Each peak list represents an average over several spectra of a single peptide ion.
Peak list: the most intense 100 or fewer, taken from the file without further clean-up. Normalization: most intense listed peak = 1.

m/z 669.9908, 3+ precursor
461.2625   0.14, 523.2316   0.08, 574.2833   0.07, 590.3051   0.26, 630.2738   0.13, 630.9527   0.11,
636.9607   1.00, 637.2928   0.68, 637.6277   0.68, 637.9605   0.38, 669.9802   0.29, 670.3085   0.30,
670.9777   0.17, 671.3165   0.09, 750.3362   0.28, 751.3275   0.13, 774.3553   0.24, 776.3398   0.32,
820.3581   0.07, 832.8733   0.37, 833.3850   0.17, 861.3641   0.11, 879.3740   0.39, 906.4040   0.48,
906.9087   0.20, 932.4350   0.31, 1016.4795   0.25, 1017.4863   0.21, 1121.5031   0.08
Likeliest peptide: VPFLSDDLEIEC(cam)EGKEK
Reliability: about even
Close rivals: VPFISDDLEIEC(cam)EGKEK (about even)
Fragment matches (top candidate):
- y4, 461.2625
- y5 +E, 590.3051
- y6 +C(cam), 750.3362
- y7 +E, 879.3740
- y9 +EI, 1121.5031
- y13^2, 776.3398
- y14^2 +L, 832.8733
- y15^2 +F, 906.4040
- y16^3 +P, 636.9607
- b7, 774.3553
- b9 +LE, 1016.4795
- y7-H2O, 861.3641
- p^3, 669.9802
- y16^3 iso1, 637.2928
- y16^3 iso2, 637.6277
- y16^3 iso3, 637.9605
- p^3 iso1, 670.3085
- y6 iso1, 751.3275
- y14^2 iso1, 833.3850
- y15^2 iso1, 906.9087
- b9 iso1, 1017.4863

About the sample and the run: Sample species: Zea mays. Note that fragmentation was by CID.